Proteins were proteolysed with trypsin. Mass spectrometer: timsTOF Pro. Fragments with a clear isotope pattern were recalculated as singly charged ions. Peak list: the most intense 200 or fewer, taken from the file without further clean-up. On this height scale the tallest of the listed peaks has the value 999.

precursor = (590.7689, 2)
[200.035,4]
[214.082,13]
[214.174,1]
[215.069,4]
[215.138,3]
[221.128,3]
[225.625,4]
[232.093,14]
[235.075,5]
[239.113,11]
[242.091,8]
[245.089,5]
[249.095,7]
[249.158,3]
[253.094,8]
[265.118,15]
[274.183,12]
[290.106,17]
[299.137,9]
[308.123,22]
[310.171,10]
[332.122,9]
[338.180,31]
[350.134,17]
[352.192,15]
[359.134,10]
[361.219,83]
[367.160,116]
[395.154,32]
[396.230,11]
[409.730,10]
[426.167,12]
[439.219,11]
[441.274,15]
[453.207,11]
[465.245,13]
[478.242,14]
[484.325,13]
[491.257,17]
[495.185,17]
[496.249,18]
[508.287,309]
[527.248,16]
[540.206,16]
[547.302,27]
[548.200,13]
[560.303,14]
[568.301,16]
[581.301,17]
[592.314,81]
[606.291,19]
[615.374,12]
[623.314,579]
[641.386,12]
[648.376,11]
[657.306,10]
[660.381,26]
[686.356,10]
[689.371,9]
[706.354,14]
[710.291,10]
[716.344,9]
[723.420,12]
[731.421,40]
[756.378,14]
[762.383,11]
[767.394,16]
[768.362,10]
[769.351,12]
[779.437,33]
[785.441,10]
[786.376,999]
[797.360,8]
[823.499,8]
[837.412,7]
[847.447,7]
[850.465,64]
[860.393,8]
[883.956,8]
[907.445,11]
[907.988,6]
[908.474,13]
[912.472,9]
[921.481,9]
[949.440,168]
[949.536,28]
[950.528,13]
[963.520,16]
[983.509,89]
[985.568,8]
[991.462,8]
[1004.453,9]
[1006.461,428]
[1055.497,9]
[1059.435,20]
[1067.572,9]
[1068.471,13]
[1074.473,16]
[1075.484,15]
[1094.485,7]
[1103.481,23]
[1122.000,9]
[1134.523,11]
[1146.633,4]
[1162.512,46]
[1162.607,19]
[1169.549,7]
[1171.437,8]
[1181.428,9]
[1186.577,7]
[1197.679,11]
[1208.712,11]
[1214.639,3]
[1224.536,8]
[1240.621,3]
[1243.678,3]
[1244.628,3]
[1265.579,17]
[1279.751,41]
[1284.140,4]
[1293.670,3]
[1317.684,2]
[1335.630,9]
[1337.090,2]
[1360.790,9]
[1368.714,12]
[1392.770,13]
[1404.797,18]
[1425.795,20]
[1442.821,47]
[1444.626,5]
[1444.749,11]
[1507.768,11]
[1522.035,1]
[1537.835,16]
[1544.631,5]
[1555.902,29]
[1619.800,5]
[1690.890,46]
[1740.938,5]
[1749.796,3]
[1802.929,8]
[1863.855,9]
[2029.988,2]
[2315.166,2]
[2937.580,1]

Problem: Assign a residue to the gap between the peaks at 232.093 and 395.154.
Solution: For a gap of 163.061, the match is tyrosine (Y), with residue mass 163.063.

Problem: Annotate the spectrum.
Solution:
* 361.219 = y3
* 508.287 = y4
* 623.314 = y5
* 786.376 = y6
* 949.440 = y7
* 1006.461 = y8
* 232.093 = b3
* 395.154 = b4
* 491.257 = y4-NH3
* 606.291 = y5-NH3
* 768.362 = y6-H2O
* 769.351 = y6-NH3
* 214.082 = b3-H2O
* 540.206 = b5-H2O
* 367.160 = a4
* 308.123 = internal-SGY
* 332.122 = internal-DFS-H2O
* 350.134 = internal-DFS
* 426.167 = internal-YDF

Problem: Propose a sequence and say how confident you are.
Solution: SSGYYDFSVR (confident, 99%)

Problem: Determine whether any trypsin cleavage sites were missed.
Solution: Missed cleavages: none.

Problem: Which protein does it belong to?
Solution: Dolichyl-diphosphooligosaccharide--protein glycosyltransferase subunit 2 (Rpn2, Q9DBG6), residues 342 to 351.